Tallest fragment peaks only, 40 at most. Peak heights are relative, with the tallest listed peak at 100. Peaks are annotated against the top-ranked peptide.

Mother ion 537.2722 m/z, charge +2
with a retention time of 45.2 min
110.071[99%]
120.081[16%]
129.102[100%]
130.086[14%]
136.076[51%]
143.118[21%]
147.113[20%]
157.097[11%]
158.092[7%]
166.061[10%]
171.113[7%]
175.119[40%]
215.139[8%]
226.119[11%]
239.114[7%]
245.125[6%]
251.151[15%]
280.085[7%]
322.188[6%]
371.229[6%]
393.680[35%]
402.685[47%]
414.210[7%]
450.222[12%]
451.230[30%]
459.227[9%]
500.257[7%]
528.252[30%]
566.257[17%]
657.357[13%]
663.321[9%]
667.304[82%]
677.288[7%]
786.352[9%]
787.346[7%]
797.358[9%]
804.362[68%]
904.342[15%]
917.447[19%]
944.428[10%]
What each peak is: y1 (175.119) | y3 (451.230) | y4 (566.257) | y5 (667.304) | y6 (804.362) | y6²⁺ (402.685) | y7 (917.447) | y7²⁺ (459.227) | b2 (157.097) | y1-NH3 (158.092) | y6-H2O (786.352) | y6-H2O²⁺ (393.680) | a2 (129.102) | internal-HT (239.114) | internal-IH (251.151) | imm H (110.071) | imm F (120.081)
Sequences that fit:
  GVIHTDFER (0.99)
PTMs: none; Formula: C47H72N14O15; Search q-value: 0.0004; Measured neutral mass: 1072.530 Da; Termini: one end was not made by the enzyme; Residues whose order the peaks leave open: G1-V2, F7-E8

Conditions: The protease used was trypsin. Spectra from Orbitrap Exploris 480, fragmentation method HCD.